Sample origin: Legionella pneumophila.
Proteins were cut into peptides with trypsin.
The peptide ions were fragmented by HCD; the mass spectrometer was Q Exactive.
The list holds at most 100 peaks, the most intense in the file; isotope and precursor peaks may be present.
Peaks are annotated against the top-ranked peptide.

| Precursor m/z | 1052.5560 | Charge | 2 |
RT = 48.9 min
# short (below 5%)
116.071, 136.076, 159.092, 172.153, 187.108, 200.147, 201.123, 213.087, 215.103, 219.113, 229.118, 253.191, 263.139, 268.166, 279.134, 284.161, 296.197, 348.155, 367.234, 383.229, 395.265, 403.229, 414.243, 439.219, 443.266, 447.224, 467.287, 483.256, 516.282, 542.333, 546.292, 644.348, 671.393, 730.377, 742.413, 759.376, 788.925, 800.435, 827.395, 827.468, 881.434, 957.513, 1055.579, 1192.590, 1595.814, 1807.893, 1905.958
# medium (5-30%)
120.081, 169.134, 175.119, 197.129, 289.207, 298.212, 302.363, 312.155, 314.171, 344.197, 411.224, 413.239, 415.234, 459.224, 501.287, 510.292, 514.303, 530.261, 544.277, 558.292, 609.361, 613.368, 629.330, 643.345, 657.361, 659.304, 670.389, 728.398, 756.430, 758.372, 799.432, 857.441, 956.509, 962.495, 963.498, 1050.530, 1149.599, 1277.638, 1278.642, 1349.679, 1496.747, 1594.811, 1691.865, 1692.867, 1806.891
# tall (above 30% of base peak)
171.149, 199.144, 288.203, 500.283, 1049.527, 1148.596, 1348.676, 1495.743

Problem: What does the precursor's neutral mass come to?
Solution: Result 2103.097 Da; calc: (m/z − 1.00728) × 2.

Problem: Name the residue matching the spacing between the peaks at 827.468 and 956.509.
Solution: Spacing 129.041 -> glutamate (E), residue mass 129.043.

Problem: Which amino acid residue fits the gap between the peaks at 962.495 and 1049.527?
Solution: Delta = 87.032; match: serine (S) (residue mass 87.032).

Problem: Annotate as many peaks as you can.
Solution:
175.119,y1
288.203,y2
403.229,y3
500.283,y4
613.368,y5
670.389,y6
799.432,y7
962.495,y8
1049.527,y9
1148.596,y10
1277.638,y11
1348.676,y12
1495.743,y13
1594.811,y14
1691.865,y15
1806.891,y16
1905.958,y17
199.144,b2
298.212,b3
413.239,b4
510.292,b5
609.361,b6
756.430,b7
827.468,b8
956.509,b9
1055.579,b10
483.256,y4-NH3
171.149,a2
169.134,internal-PV-CO
187.108,internal-VS
197.129,internal-PV
201.123,internal-EV-CO
213.087,internal-DP
215.103,internal-VD
219.113,internal-FA
229.118,internal-EV
268.166,internal-GIP
312.155,internal-VDP
314.171,internal-VVD
344.197,internal-PVF
348.155,internal-FAE
411.224,internal-VVDP
415.234,internal-PVFA
447.224,internal-VFAE
459.224,internal-DPVF
544.277,internal-PVFAE
643.345,internal-PVFAEV
120.081,imm F
136.076,imm Y
172.153,a2 isotope
200.147,b2 isotope
289.207,y2 isotope
414.243,b4 isotope
501.287,y4 isotope
644.348,internal-PVFAEV isotope
671.393,y6 isotope
800.435,y7 isotope
957.513,b9 isotope
963.498,y8 isotope
1050.530,y9 isotope
1149.599,y10 isotope
1278.642,y11 isotope
1349.679,y12 isotope
1496.747,y13 isotope
1595.814,y14 isotope
1692.867,y15 isotope
1807.893,y16 isotope

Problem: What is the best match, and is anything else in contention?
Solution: VVVDPVFAEVSYEGIPDIR
Confidence in the match: very strong

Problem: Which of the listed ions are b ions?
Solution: b2, b3, b4, b5, b6, b7, b8, b9 and b10.

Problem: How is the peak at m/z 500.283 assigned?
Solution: The peak at m/z 500.283 belongs to y4, i.e. the last 4 residues (PDIR), charge 1+.

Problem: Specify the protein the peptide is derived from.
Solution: Alpha-L-glutamate ligase-like protein (I8Y58_001142, A0AAN5KQ96), residues 143 to 161; number of other genes with the same peptide: 4.

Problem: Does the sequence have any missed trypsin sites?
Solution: No.